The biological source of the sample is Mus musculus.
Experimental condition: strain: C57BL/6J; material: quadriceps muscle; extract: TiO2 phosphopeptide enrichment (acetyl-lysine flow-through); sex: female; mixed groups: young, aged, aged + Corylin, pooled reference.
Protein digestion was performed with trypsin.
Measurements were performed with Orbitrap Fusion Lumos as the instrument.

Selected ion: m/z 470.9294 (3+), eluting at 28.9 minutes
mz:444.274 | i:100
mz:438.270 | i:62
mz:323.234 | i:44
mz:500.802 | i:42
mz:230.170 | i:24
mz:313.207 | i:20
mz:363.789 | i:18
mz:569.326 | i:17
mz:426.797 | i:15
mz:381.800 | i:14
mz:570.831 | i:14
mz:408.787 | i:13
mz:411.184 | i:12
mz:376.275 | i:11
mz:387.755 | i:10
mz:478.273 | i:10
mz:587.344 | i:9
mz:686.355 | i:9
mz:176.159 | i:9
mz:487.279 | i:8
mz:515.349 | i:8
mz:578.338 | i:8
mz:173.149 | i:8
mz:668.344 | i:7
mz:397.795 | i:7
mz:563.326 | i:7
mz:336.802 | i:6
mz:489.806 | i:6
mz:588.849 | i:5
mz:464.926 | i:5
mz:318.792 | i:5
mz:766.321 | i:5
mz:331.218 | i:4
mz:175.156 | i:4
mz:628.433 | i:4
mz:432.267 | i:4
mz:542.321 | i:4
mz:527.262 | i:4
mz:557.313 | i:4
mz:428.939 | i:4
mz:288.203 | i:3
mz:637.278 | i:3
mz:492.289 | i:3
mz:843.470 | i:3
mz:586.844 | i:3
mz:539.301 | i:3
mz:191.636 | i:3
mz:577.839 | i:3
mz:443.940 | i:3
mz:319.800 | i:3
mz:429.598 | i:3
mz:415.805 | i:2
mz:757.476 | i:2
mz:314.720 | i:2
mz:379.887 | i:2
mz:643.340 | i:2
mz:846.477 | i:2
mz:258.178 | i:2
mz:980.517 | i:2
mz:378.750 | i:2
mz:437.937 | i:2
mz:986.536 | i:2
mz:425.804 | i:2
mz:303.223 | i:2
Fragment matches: 376.275 y1, 323.234 y3^2+, 387.755 y4^2+, 500.802 y6^2+, 411.184 b1, 637.278 b3, 766.321 b4, 515.349 y2-17, 258.178 y2-17^2+, 628.433 y3-17, 314.720 y3-17^2+, 757.476 y4-17, 378.750 y4-18^2+, 492.289 y6-17^2+, 539.301 b3-98, 668.344 b4-98, 438.270 parent-98^3+, 464.926 parent-18^3+, 230.170 cleaved tag
Shortlist:
#1 [TMT6plex]-T[Phospho]PEEIRK[TMT6plex]: 80%
#2 [TMT6plex]-T[Phospho]PEELRK[TMT6plex]: 15%
Observed mass: 1409.766 Da